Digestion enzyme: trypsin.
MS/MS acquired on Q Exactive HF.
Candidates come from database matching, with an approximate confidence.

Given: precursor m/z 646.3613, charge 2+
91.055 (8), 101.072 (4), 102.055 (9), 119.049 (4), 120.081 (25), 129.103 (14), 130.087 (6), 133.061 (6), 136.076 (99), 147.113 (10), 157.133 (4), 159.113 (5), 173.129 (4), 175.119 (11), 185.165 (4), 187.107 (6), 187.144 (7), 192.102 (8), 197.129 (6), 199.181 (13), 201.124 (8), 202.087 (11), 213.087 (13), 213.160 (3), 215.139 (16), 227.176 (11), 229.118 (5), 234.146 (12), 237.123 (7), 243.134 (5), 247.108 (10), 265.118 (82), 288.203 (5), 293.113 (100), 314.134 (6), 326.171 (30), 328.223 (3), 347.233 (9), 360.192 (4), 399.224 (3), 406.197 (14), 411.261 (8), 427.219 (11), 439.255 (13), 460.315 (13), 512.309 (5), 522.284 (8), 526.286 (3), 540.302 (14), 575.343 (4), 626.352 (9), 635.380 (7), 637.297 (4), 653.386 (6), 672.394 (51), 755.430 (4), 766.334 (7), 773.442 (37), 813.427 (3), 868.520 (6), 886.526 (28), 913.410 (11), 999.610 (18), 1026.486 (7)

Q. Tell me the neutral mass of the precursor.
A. With 1.00728 as the proton mass, (m/z − 1.00728) × 2 = 1290.708 Da.

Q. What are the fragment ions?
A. b2 = 293.113, Y immonium = 136.076, a2 = 265.118, y6 = 672.394, y7 = 773.442, internal PN[Deamidated]I = 326.171, y8 = 886.526, y9 = 999.610, internal LT = 215.139, y1-H2O = 129.103, b3 = 406.197, y4 = 460.315, internal IL-CO = 199.181, internal PN[Deamidated] = 213.087, internal PN[Deamidated]II = 439.255, y2 = 234.146, internal LTPN[Deamidated] = 427.219, internal IL = 227.176, y1 = 147.113, y3 = 347.233, E immonium = 102.055, internal IS = 201.124, internal LT-CO = 187.144, internal LT-H2O = 197.129, y1-NH3 = 130.087, internal TPN[Deamidated] = 314.134, y8-H2O = 868.520, internal EI = 243.134, internal N[Deamidated]I = 229.118, internal IS-CO = 173.129, y5 = 575.343, y7-H2O = 755.430, internal PN[Deamidated]IIS = 526.286, internal ILT = 328.223

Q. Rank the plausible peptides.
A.
  YEILTPN[Deamidated]IISK (confident)

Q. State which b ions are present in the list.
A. b2 and b3.

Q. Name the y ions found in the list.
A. y1, y2, y3, y4, y5, y6, y7, y8 and y9.